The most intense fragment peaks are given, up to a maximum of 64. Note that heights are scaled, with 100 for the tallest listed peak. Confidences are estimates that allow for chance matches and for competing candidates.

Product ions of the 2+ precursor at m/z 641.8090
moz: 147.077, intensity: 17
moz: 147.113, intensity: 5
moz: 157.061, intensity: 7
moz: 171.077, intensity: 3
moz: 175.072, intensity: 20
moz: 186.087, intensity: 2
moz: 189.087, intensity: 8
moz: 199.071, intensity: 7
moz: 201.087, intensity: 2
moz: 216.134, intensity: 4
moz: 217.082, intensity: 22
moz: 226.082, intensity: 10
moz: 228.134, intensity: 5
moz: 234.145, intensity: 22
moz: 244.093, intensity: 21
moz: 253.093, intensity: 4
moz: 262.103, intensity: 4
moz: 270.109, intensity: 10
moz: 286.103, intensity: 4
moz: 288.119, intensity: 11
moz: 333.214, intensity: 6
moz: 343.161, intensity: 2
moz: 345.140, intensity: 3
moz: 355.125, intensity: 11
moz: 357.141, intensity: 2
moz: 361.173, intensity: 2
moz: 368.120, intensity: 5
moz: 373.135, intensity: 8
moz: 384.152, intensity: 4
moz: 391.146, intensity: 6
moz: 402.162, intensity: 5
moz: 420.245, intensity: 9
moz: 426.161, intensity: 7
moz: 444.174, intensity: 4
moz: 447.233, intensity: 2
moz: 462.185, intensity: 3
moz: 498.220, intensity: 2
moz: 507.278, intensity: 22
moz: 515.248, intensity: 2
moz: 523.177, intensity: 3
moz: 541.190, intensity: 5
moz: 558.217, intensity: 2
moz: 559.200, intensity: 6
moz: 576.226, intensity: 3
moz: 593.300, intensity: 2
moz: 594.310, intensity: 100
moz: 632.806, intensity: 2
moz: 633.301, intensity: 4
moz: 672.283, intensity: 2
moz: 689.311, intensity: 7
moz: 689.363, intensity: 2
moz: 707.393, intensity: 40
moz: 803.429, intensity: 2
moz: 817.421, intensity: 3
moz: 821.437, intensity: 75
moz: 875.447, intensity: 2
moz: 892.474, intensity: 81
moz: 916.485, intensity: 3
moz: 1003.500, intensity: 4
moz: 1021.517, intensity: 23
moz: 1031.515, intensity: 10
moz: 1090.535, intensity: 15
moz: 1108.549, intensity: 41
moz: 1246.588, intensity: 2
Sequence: SSSEANISSSVSK - very strong, 99%
Molecular formula: C50H87N15O24; Calculated mass: 1281.6048 Da; Mass error: -1.1 ppm; Intensity explained: 88%; Cleavages seen: 11 of 12; Taxon: Mus musculus; Order not shown by the fragments: none
Peak assignments: 147.077 [a2]; 147.113 [y1]; 157.061 [b2-H2O]; 175.072 [b2]; 186.087 [int(AN)]; 189.087 [int(SE-CO)]; 199.071 [int(SE-H2O)]; 201.087 [int(EA)]; 216.134 [y2-H2O]; 217.082 [int(SE)]; 228.134 [int(NI)]; 234.145 [y2]; 244.093 [b3-H2O]; 262.103 [b3]; 270.109 [int(SEA-H2O)]; 288.119 [int(SEA)]; 333.214 [y3]; 361.173 [int(SSSV)]; 373.135 [b4-H2O]; 391.146 [b4]; 402.162 [int(SEAN)]; 420.245 [y4]; 444.174 [b5-H2O]; 462.185 [b5]; 507.278 [y5]; 558.217 [b6-H2O]; 559.200 [b6-NH3]; 576.226 [b6]; 594.310 [y6]; 632.806 [precursor-H2O++]; 633.301 [precursor-NH3++]; 672.283 [b7-NH3]; 689.311 [b7]; 707.393 [y7]; 803.429 [y8-H2O]; 821.437 [y8]; 875.447 [y9-NH3]; 892.474 [y9]; 1003.500 [y10-H2O]; 1021.517 [y10]; 1090.535 [y11-H2O]; 1108.549 [y11]

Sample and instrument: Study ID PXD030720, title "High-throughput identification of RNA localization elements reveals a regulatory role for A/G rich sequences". Sample origin: Mus musculus. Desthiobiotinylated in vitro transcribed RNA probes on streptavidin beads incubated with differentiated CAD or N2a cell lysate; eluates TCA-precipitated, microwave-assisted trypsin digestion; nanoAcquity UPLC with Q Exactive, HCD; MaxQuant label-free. Conditions of this sample: material: RNA pull-down eluate from differentiated neuronal cell lysate; extract: desthiobiotinylated RNA affinity purification. Digestion enzyme: trypsin. MS used: Q Exactive HF. The software merged each recognised isotope cluster into one peak at charge 1.